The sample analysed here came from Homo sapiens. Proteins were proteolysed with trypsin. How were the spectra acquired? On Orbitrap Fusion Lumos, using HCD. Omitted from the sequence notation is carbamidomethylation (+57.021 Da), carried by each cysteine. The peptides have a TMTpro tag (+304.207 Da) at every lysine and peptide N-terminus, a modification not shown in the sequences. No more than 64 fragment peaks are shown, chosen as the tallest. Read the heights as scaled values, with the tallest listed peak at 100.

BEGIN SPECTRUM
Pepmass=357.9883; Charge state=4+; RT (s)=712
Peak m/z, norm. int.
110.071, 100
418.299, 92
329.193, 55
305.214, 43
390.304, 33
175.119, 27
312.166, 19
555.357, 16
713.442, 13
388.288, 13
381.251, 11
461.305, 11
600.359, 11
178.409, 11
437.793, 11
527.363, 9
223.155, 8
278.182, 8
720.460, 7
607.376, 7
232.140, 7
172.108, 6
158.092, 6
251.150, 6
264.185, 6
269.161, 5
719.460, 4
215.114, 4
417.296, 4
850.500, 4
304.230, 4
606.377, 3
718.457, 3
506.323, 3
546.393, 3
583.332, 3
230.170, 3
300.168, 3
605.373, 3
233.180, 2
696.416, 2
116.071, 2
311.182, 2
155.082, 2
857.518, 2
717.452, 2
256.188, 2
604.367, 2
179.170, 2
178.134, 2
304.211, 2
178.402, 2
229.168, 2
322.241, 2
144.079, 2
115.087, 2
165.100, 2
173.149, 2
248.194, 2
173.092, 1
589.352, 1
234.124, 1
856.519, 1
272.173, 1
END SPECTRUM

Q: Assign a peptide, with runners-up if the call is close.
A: LHLKPGR
Match probability: 99%

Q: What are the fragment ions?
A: imm H (110.071); b1 (418.299); y3 (329.193); whole tag (305.214); a1 (390.304); y1 (175.119); y3-NH3 (312.166); b2 (555.357); y4 2+ (381.251); y5 2+ (437.793); a2 (527.363); int. HL-CO (223.155); b2 2+ (278.182); y2 (232.140); y1-NH3 (158.092); int. HL (251.150); y2-NH3 (215.114); y6 2+ (506.323); int. LK (546.393); y3-H2O (311.182); int. PG (155.082); y3 2+ (165.100)

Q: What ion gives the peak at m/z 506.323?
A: Identity of m/z 506.323: y6 2+ - the last 6 residues (HLKPGR), charge 2+.

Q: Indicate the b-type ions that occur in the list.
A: b1 and b2.